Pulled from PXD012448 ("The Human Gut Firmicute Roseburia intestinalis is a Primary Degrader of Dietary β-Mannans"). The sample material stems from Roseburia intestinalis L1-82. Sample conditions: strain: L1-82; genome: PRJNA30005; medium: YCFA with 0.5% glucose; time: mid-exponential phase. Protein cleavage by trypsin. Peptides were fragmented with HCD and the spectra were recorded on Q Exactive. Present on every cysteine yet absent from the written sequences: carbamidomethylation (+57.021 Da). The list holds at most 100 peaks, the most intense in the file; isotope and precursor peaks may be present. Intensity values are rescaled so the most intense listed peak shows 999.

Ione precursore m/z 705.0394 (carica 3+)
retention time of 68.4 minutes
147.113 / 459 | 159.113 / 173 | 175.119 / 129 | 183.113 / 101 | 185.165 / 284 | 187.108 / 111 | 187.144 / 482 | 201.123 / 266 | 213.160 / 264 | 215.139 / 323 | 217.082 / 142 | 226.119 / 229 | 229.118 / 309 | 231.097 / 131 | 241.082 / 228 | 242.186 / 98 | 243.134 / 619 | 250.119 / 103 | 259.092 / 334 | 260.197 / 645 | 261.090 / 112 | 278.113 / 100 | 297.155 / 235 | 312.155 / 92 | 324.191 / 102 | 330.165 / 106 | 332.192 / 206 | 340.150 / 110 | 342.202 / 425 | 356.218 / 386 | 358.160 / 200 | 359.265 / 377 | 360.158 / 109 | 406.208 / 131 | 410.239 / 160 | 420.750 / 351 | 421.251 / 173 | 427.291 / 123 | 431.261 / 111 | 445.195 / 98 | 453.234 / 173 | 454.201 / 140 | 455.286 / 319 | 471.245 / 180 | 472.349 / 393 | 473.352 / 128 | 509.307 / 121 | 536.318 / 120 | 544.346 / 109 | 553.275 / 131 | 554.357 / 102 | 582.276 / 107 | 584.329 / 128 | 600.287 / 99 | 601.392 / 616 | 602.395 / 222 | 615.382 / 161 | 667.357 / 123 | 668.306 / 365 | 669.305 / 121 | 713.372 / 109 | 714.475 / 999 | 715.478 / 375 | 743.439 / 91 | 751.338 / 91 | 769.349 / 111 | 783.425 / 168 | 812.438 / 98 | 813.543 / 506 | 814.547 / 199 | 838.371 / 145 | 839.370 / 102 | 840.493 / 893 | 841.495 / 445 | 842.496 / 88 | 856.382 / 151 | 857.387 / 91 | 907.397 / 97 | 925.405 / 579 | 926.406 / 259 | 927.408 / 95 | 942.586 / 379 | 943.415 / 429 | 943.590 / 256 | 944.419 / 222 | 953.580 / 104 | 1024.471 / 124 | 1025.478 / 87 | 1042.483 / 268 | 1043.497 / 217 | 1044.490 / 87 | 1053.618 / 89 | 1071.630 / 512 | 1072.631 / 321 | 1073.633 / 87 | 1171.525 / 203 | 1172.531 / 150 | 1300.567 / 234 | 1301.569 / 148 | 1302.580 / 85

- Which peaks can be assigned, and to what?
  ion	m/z
y6	714.48
y2	260.20
internal LE	243.13
y5	601.39
b8-H2O	925.41
y9	1071.63
y7	813.54
y1	147.11
b8	943.42
internal EVL	342.20
y4	472.35
internal LEL	356.22
y8	942.59
y3	359.27
y6 iso1	715.48
b5	668.31
internal EE	259.09
y9 iso1	1072.63
internal VLEL	455.29
internal VE	229.12
internal VL-CO	185.17
b9	1042.48
internal VE-CO	201.12
internal VL	213.16
b8-H2O iso1	926.41
y8 iso1	943.59
b11	1300.57
b2-NH3	226.12
internal EE-H2O	241.08
b8 iso1	944.42
y5 iso1	602.40
b10	1171.53
internal VEE	358.16
y7 iso1	814.55
internal EEVL	471.25
internal SV-CO	159.11
b7	856.38
b10 iso1	1172.53
b11 iso1	1301.57
b7-H2O	838.37
internal DT	217.08
b3	406.21
b4	553.28
internal EE-CO	231.10
y4 iso1	473.35
b9-H2O	1024.47
b5 iso1	669.31
y9^2	536.32
internal SV	187.11
b6	769.35
internal VEE-H2O	340.15
internal NY-CO	250.12
b7-H2O iso1	839.37
internal EVL-H2O	324.19
internal NY	278.11
internal SVEE	445.20
y2-H2O	242.19
b8-H2O iso2	927.41
b6-H2O	751.34
b7 iso1	857.39
y9-H2O	1053.62
b9-H2O iso1	1025.48
y9 iso2	1073.63
b11 iso2	1302.58

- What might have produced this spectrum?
  * KNYFDTSSVEEVLELVLK [99%]
Likely interfering peptide: TLSELASVMEVLPQALVNAK, charge 3, m/z 705.06; its peaks: b2 215.14, y3 332.19, y4 431.26, y5 544.35, y6 615.38, y7 743.44, y8 840.49, y9 953.58